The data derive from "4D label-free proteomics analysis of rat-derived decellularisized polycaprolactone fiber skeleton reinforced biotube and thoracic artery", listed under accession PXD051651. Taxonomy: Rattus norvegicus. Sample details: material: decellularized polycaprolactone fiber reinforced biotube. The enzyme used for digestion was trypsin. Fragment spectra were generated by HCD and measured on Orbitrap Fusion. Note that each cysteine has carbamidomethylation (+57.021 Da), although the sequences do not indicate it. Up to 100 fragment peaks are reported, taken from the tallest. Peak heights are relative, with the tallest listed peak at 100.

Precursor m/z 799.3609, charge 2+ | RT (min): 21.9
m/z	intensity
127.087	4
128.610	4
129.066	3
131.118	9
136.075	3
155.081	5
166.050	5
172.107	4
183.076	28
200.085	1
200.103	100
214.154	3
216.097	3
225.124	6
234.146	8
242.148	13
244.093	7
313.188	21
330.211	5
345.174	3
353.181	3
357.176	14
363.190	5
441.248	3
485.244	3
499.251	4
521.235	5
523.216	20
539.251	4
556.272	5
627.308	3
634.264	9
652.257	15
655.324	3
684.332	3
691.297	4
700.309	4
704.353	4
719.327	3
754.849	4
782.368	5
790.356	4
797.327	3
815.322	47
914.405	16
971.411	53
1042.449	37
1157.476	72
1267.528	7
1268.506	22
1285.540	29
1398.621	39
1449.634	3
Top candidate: AQLQDAGVYECESK
Confidence: firm, 99%
Modified residues: only the fixed ones | Theoretical neutral mass: 1596.7090 Da | Precursor error: -1.1 ppm | Explained intensity: 86% | Bond coverage: 11 of 13 | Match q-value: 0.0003 | Taxon: Rattus norvegicus | Observed mass: 1596.707 Da | Order not shown by the fragments: A1-Q2, S13-K14
Peak assignments: {"129.066": "internal AG", "136.075": "immonium Y", "172.107": "a(2)", "183.076": "b(2)-NH3", "200.103": "b(2)", "214.154": "internal QL-CO", "216.097": "internal QD-CO", "234.146": "y(2)", "242.148": "internal QL", "244.093": "internal QD", "313.188": "b(3)", "345.174": "y(3)-H2O", "357.176": "internal LQD", "363.190": "y(3)", "441.248": "b(4)", "523.216": "y(4)", "539.251": "b(5)-NH3", "556.272": "b(5)", "627.308": "b(6)", "634.264": "y(11)-H2O^2", "652.257": "y(5)", "684.332": "b(7)", "691.297": "y(12)-NH3^2", "790.356": "precursor-H2O^2", "815.322": "y(6)", "971.411": "y(8)", "1042.449": "y(9)", "1157.476": "y(10)", "1267.528": "y(11)-H2O", "1268.506": "y(11)-NH3", "1285.540": "y(11)", "1398.621": "y(12)"}